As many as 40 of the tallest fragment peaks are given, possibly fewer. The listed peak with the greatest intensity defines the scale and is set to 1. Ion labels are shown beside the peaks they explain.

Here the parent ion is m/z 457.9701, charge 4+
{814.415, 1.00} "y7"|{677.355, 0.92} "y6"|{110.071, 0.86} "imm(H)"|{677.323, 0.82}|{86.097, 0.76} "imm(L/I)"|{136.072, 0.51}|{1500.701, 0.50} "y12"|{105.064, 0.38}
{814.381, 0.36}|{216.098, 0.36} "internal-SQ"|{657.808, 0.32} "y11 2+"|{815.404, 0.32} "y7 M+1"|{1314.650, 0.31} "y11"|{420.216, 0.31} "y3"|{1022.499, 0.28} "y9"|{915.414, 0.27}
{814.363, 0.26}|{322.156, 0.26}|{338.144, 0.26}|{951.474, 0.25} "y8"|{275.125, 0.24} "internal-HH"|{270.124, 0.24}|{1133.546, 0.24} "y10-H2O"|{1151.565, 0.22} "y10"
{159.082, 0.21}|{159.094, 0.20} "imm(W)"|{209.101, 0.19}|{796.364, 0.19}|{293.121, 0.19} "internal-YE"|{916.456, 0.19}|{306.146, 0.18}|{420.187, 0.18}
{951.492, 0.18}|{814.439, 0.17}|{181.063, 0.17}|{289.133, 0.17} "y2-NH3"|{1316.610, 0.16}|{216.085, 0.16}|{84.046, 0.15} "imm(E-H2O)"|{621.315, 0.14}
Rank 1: LSQWYEAHHGSLNMR, probability 0.98
Formula: C80H117N25O23S | Calculated monoisotopic mass: 1827.8475 Da | Mass error: +2.1 ppm | Share of listed intensity explained: 58% | Source protein: Glucose-6-phosphate isomerase (gpi.L, A0A1L8GL32) | Position in protein: 12-26 | Order taken from the database: L1-Q3, G10-L12, N13-R15

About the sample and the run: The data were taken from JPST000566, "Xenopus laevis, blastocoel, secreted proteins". The sample is from Xenopus laevis. Protease for the digest: trypsin.